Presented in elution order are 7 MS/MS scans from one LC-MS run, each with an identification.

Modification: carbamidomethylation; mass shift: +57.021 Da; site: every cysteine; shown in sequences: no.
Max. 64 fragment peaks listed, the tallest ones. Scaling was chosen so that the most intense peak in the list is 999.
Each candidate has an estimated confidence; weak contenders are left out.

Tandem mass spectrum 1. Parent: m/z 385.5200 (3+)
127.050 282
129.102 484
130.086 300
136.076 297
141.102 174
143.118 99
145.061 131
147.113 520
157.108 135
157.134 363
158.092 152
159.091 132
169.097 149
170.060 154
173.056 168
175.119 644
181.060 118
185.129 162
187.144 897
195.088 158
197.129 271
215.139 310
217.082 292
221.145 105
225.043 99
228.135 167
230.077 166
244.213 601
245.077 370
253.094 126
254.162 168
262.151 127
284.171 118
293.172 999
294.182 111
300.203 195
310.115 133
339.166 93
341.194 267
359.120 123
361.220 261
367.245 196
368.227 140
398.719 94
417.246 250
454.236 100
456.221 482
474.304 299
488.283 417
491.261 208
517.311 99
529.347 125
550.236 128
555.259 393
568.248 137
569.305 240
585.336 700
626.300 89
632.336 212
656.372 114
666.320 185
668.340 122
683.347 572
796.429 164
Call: GGDEINLDGHK
Estimated probability: 99%
Modified residues: none | Chemical formula: C47H75N15O19 | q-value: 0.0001 | Order not shown by the fragments: G1-D3
Fragment assignments:
  129.102 y1-H2O
  130.086 y1-NH3
  147.113 y1
  230.077 b3
  284.171 y2
  310.115 DGH internal
  341.194 y3
  359.120 b4
  398.719 y7^2
  454.236 y8-H2O^2
  456.221 y4
  569.305 y5
  666.320 y6-NH3
  683.347 y6
  796.429 y7

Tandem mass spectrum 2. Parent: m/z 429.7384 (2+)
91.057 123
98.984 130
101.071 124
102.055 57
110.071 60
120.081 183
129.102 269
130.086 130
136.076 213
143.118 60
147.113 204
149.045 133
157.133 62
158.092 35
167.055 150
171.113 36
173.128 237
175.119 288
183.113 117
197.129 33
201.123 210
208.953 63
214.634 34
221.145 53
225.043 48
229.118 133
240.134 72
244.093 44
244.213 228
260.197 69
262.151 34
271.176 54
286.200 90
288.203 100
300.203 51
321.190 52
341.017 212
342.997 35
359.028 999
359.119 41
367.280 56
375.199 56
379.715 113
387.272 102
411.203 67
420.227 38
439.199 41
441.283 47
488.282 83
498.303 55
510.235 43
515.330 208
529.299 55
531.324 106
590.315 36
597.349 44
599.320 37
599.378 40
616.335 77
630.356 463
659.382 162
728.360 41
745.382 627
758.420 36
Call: LDDQVLR
Estimated probability: 99%
Modified residues: none | Chemical formula: C36H63N11O13 | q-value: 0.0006 | Order not shown by the fragments: none
Fragment assignments:
  101.071 Q immonium
  158.092 y1-NH3
  175.119 y1
  201.123 a2
  229.118 b2
  271.176 y2-NH3
  288.203 y2
  359.119 DDQ internal
  387.272 y3
  498.303 y4-NH3
  515.330 y4
  630.356 y5
  728.360 y6-NH3
  745.382 y6

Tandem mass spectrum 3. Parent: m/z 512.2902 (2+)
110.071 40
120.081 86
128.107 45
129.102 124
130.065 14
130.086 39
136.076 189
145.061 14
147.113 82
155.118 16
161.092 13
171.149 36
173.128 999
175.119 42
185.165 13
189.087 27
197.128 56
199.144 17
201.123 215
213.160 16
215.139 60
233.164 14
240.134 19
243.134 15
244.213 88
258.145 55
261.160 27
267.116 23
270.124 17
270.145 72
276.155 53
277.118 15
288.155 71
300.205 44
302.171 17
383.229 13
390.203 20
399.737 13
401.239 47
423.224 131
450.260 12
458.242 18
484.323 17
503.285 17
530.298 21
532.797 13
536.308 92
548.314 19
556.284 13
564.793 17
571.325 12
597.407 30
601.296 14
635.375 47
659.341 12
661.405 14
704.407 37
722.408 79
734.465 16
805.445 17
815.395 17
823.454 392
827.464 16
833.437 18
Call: TVTSVLFEK
Estimated probability: 99%
Modified residues: none | Chemical formula: C47H78N10O15 | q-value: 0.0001 | Order not shown by the fragments: T1-V2
Fragment assignments:
  120.081 F immonium
  129.102 y1-H2O
  130.086 y1-NH3
  147.113 y1
  161.092 TS-CO internal
  173.128 a2
  185.165 VL-CO internal
  189.087 TS internal
  201.123 b2
  213.160 VL internal
  233.164 LF-CO internal
  258.145 y2-H2O
  261.160 LF internal
  270.145 VTS-H2O internal
  276.155 y2
  277.118 FE internal
  288.155 VTS internal
  302.171 b3
  390.203 LFE internal
  401.239 TSVL internal
  423.224 y3
  503.285 precursor-H2O^2
  536.308 y4
  635.375 y5
  722.408 y6
  805.445 y7-H2O
  823.454 y7

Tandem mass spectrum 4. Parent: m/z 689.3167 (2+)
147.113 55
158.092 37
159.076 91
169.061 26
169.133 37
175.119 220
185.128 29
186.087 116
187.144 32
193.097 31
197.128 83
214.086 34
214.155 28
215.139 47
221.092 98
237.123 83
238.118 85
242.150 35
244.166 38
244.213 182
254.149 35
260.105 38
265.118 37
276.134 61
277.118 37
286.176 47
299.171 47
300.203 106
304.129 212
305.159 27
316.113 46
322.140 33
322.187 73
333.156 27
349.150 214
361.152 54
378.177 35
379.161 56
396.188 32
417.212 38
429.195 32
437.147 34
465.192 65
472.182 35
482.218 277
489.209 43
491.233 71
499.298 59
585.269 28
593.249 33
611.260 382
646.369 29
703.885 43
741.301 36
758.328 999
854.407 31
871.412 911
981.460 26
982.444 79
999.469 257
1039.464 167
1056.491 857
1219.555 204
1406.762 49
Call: GTYGQLFECFR
Estimated probability: 99%
Modified residues: only the fixed ones | Chemical formula: C62H88N16O18S | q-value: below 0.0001 | Order not shown by the fragments: G1-T2
Fragment assignments:
  158.092 y1-NH3
  159.076 b2
  175.119 y1
  186.087 GQ internal
  193.097 YG-CO internal
  214.155 QL-CO internal
  221.092 YG internal
  237.123 TY-CO internal
  242.150 QL internal
  265.118 TY internal
  277.118 FE internal
  299.171 GQL internal
  304.129 b3-H2O
  305.159 y2-NH3
  322.140 b3
  322.187 y2
  349.150 YGQ internal
  361.152 b4-H2O
  379.161 b4
  437.147 FEC internal
  465.192 y3-NH3
  482.218 y3
  489.209 b5-H2O
  491.233 y7-H2O^2
  593.249 y4-H2O
  611.260 y4
  741.301 y5-NH3
  758.328 y5
  871.412 y6
  981.460 y7-H2O
  982.444 y7-NH3
  999.469 y7
  1039.464 y8-NH3
  1056.491 y8
  1219.555 y9

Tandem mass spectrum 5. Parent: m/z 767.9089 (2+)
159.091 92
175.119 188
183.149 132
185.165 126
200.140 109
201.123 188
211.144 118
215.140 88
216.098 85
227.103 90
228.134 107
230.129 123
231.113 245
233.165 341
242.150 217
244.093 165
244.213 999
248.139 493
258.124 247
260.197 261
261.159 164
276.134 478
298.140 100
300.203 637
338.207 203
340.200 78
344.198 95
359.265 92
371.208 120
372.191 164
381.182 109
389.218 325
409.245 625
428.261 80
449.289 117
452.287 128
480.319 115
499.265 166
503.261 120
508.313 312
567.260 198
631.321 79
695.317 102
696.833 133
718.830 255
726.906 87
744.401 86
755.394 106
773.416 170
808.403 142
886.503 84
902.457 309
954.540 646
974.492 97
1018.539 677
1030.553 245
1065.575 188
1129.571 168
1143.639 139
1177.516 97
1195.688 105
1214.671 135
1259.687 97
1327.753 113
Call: QFIQPLLQWSM(ox)K
Estimated probability: 99%
Modified residues: oxidation on M11 | Chemical formula: C72H111N17O18S | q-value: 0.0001 | Order not shown by the fragments: Q1-F2, P5-L6, S10-K12
Fragment assignments:
  159.091 W immonium
  248.139 a2
  258.124 b2-H2O
  276.134 b2
  371.208 b3-H2O
  372.191 b3-NH3
  381.182 y3
  389.218 b3
  452.287 IQPL internal
  499.265 b4-H2O
  503.261 y4-CH4SO
  567.260 y4
  631.321 y5-CH4SO
  695.317 y5
  744.401 y6-CH4SO
  808.403 y6
  954.540 y8-CH4SO
  1018.539 y8
  1129.571 y9-NH3
  1195.688 y10-CH4SO
  1259.687 y10

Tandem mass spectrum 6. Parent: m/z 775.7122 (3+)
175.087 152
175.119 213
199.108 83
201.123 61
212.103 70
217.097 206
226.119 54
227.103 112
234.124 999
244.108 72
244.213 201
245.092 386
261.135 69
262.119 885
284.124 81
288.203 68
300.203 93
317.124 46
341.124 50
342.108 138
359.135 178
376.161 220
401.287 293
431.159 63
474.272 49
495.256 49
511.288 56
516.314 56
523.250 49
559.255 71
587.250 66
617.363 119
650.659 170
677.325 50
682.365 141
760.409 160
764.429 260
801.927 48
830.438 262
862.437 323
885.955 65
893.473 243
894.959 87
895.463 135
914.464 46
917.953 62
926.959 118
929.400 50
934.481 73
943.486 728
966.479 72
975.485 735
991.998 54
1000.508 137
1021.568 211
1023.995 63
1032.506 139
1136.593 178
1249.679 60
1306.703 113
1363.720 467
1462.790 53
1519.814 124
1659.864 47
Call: NFNPEGM(ox)GVGGLDKEFTDILR
Estimated probability: 99%
Modified residues: oxidation on M7 | Chemical formula: C101H157N27O34S | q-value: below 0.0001 | Order not shown by the fragments: N1-F2, G6-M7
Fragment assignments:
  175.119 y1
  199.108 PE-CO internal
  212.103 NP internal
  227.103 PE internal
  234.124 a2
  244.108 b2-H2O
  245.092 b2-NH3
  262.119 b2
  284.124 PEG internal
  288.203 y2
  359.135 b3-NH3
  376.161 b3
  401.287 y3
  431.159 PEGM(ox) internal
  511.288 y8^2
  516.314 y4
  587.250 PEGM(ox)GV internal
  617.363 y5
  650.659 y18^3
  682.365 y12^2
  760.409 y14^2
  764.429 y6
  830.438 y16-CH4SO^2
  862.437 y16^2
  893.473 y7
  894.959 y17-CH4SO^2
  895.463 y17-CH4SO^2 isotope
  917.953 y17-H2O^2
  926.959 y17^2
  943.486 y18-CH4SO^2
  966.479 y18-H2O^2
  975.485 y18^2
  1000.508 y19-CH4SO^2
  1021.568 y8
  1023.995 y19-NH3^2
  1032.506 y19^2
  1136.593 y9
  1249.679 y10
  1306.703 y11
  1363.720 y12
  1462.790 y13
  1519.814 y14
  1659.864 y16-CH4SO

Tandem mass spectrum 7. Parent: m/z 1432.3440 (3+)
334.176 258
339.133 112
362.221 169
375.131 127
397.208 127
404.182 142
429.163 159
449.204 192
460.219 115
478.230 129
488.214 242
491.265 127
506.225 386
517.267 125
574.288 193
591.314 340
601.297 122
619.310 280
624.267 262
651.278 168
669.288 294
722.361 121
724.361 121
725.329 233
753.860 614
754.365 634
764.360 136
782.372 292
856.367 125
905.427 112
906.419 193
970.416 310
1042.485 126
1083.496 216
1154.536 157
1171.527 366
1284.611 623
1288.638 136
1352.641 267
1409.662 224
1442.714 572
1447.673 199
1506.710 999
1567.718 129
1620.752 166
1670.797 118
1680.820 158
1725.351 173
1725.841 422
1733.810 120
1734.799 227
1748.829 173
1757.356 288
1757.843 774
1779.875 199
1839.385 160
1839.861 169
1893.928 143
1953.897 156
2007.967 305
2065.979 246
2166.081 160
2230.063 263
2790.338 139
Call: GYIGDLYPDTDLSYIHELPGELVNNPGPTALNMSM(ox)CALK
Estimated probability: 85%
Modified residues: oxidation on M35 | Chemical formula: C189H292N46O62S3 | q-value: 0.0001 | Order not shown by the fragments: G1-I3, G4-D5, P8-L18, P19-V23, P28-T29, S34-M35, C36-K39
Fragment assignments:
  334.176 b3
  397.208 ELPG internal
  429.163 PDTD internal
  449.204 YIGD internal
  478.230 a5
  488.214 b5-H2O
  491.265 y4
  506.225 b5
  591.314 a6
  601.297 b6-H2O
  619.310 b6
  725.329 y6
  753.860 y14^2
  754.365 y14^2 isotope
  764.360 b7-H2O
  782.372 b7
  856.367 y7
  906.419 y8-CH4SO
  970.416 y8
  1083.496 y9
  1154.536 y10
  1288.638 y12-CH4SO
  1352.641 y12
  1409.662 y13
  1442.714 y14-CH4SO
  1506.710 y14
  1620.752 y15
  1670.797 y16-CH4SO
  1725.351 y32-CH4SO^2
  1725.841 y32-CH4SO^2 isotope
  1734.799 y16
  1748.829 y32-NH3^2
  1757.356 y32^2
  1757.843 y32^2 isotope
  2065.979 b18
  2166.081 y21-CH4SO
  2230.063 y21

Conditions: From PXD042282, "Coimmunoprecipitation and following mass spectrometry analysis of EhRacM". This sample is of Entamoeba histolytica HM-1:IMSS origin. The sample: strain: HM-1:IMSS; material: trophozoites; genotype: empty vector (pEhEx-HA mock); treatment: DSP crosslinking; medium: BIS medium; extract: anti-HA co-immunoprecipitation eluate. Protease for the digest: trypsin. The data come from Orbitrap Fusion Lumos.